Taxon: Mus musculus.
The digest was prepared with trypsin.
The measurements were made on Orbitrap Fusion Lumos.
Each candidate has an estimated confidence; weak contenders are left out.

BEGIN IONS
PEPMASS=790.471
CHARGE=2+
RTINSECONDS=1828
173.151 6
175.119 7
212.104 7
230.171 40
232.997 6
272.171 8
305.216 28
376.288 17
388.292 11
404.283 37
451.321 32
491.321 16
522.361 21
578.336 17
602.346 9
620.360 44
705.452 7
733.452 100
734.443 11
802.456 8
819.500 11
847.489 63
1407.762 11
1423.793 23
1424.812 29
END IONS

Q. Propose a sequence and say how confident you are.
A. (tmtpro)-VSELNPNAK(tmtpro)
Estimated confidence: 0.99

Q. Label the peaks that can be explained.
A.
  212.10 int NP
  305.22 cleaved tag
  376.29 a1
  404.28 b1
  451.32 y1
  491.32 b2
  522.36 y2
  602.35 b3-18
  620.36 b3
  705.45 a4
  733.45 b4
  847.49 b5